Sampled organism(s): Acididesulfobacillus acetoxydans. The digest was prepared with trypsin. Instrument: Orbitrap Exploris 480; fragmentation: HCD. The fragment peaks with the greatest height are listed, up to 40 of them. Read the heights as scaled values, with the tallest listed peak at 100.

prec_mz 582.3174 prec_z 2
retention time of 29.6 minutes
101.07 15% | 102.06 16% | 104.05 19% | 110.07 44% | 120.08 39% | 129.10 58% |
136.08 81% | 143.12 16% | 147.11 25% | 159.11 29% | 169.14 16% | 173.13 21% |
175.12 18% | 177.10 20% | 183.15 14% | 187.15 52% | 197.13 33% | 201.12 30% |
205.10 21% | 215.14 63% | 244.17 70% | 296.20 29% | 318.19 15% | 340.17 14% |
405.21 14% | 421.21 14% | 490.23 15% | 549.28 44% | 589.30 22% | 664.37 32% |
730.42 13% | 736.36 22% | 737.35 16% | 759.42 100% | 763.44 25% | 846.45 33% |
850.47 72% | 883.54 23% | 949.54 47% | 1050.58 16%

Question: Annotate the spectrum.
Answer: y1 +R at 175.12; y5 at 549.28; y7 +PL at 759.42; y8 +S at 846.45; b2 +GF at 205.10; b3 +L at 318.19; b4 +S at 405.21; a2 at 177.10; F immonium at 120.08; Y immonium at 136.08

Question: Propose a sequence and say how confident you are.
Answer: GFLSPLPGYGR
ID confidence: very strong, 99%